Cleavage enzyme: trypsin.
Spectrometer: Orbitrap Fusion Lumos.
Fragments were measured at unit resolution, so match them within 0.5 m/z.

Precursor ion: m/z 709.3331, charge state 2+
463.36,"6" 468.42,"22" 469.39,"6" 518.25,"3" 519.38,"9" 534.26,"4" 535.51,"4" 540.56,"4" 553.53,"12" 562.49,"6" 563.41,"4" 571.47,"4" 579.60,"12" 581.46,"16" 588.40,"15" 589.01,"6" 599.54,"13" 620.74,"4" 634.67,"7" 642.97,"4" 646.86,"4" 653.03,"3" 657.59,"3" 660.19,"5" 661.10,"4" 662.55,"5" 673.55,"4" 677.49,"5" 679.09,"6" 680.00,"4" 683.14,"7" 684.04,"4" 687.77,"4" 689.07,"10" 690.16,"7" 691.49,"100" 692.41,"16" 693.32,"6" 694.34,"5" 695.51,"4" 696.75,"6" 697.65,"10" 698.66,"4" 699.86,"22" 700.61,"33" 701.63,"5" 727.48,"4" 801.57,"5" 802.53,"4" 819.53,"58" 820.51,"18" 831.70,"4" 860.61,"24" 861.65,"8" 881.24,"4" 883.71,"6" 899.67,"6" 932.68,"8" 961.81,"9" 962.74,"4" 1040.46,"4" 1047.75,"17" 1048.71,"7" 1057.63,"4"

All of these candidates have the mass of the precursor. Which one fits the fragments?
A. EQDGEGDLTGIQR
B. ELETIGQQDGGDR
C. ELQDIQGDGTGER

Candidate C, ELQDIQGDGTGER. Matched b and y ion counts: 2 for A, 5 for B and 11 for C.

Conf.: confident
Annotation:
468.42  b4-H2O
519.38  y5
571.47  a5
579.60  y11-H2O(2+)
581.46  b5-H2O
588.40  y11(2+)
599.54  b5
673.55  y7-H2O
691.49  y7
692.41  y7 13C
700.61  prec-H2O(2+)
727.48  b6
801.57  y8-H2O
819.53  y8
820.51  y8 13C
899.67  b8
932.68  y9
1047.75  y10
1048.71  y10 13C
1057.63  b10